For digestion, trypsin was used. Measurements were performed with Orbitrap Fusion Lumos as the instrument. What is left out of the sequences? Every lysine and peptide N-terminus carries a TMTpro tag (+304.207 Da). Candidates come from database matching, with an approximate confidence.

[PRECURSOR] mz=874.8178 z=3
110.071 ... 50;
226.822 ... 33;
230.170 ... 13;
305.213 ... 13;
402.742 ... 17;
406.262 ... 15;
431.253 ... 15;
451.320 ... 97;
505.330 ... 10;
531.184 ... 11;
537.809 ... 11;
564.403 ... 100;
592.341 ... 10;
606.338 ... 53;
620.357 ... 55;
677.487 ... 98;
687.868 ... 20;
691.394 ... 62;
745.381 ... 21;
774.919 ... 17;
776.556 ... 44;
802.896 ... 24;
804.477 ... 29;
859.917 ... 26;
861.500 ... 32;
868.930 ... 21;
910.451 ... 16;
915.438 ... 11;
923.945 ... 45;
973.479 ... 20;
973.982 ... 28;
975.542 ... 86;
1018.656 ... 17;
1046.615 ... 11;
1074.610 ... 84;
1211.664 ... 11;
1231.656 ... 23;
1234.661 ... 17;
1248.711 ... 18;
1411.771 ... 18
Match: TVDALGNVHYDDNQVILK
Certainty: confident, 99%
Mods: only the fixed ones; Chemical formula: C104[13C]14H190N26[15N]4O36; Monoisotopic mass: 2621.4310 Da; Error: +0.2 ppm; Share of listed intensity explained: 86%; Bonds covered: 17 of 17
Fragment annotation:
110.071 ... 50 = immonium H;
226.822 ... 33 = unknown;
230.170 ... 13 = unknown;
305.213 ... 13 = whole tag;
402.742 ... 17 = unknown;
406.262 ... 15 = b1;
431.253 ... 15 = unknown;
451.320 ... 97 = y1;
505.330 ... 10 = b2;
531.184 ... 11 = HYDD internal;
537.809 ... 11 = unknown;
564.403 ... 100 = y2;
592.341 ... 10 = unknown;
606.338 ... 53 = b9²⁺;
620.357 ... 55 = b3;
677.487 ... 98 = y3;
687.868 ... 20 = b10²⁺;
691.394 ... 62 = b4;
745.381 ... 21 = b11²⁺;
774.919 ... 17 = y10²⁺;
776.556 ... 44 = y4;
802.896 ... 24 = b12²⁺;
804.477 ... 29 = b5;
859.917 ... 26 = b13²⁺;
861.500 ... 32 = b6;
868.930 ... 21 = unknown;
910.451 ... 16 = unknown;
915.438 ... 11 = b14-NH3²⁺;
923.945 ... 45 = b14²⁺;
973.479 ... 20 = b15²⁺;
973.982 ... 28 = b15²⁺+i;
975.542 ... 86 = b7;
1018.656 ... 17 = y6;
1046.615 ... 11 = a8;
1074.610 ... 84 = b8;
1211.664 ... 11 = b9;
1231.656 ... 23 = unknown;
1234.661 ... 17 = unknown;
1248.711 ... 18 = y8;
1411.771 ... 18 = y9